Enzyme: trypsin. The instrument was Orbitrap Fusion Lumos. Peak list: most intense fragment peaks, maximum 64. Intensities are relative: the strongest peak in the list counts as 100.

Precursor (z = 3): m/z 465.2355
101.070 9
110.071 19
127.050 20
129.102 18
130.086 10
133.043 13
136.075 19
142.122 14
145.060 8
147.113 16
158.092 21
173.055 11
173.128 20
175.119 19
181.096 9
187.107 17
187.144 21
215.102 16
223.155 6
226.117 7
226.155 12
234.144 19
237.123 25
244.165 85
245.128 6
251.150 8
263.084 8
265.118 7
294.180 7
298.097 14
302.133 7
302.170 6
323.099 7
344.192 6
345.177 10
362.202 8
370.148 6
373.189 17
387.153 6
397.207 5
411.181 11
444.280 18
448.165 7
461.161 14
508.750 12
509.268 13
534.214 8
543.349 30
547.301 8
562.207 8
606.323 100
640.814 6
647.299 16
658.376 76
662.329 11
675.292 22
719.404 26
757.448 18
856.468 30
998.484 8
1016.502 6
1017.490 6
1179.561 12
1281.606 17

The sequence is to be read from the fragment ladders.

Charge 3+ and m/z 465.2355 put the neutral mass of the precursor at 1392.685 Da.

The y series goes from the C-terminus, and its starting value is water plus a proton (19.018):
y1 147.113: +128.095 = K
y2 234.144: +87.031 = S
y3 362.202: +128.058 = Q
y4 509.268: +147.066 = F
y5 606.323: +97.055 = P
y6 719.404: +113.081 = L/I
y7 856.468: +137.064 = H
y8 1016.502: +160.034 = C(+57.02)
y9 1179.561: +163.059 = Y
What remains between the final y ion and the whole peptide (MH+)? 214.13 = maybe L/I + T; order not shown

Putting the steps together: [214.13 Da]YC(+57.02)HLPFQSK. This is not a full sequence. Any L could be I.

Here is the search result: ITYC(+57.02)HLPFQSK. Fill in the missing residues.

- IT: calculated 214.132, observed 214.13
The whole peptide comes to 1392.686 Da, against 1392.685 measured.

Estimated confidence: confident
Ion assignments: 147.113: y1; 234.144: y2; 362.202: y3; 509.268: y4; 606.323: y5; 719.404: y6; 856.468: y7; 1016.502: y8; 508.750: y8++; 1179.561: y9; 640.814: y10++; 675.292: b5; 129.102: y1-H2O; 130.086: y1-NH3; 344.192: y3-H2O; 345.177: y3-NH3; 998.484: y8-H2O; 187.144: a2; 647.299: a5; 373.189: internal-PFQ; 411.181: internal-C(+57.02)HL; 461.161: internal-YC(+57.02)H; 562.207: internal-TYC(+57.02)H; 101.070: immonium Q; 110.071: immonium H; 133.043: immonium C(cam); 136.075: immonium Y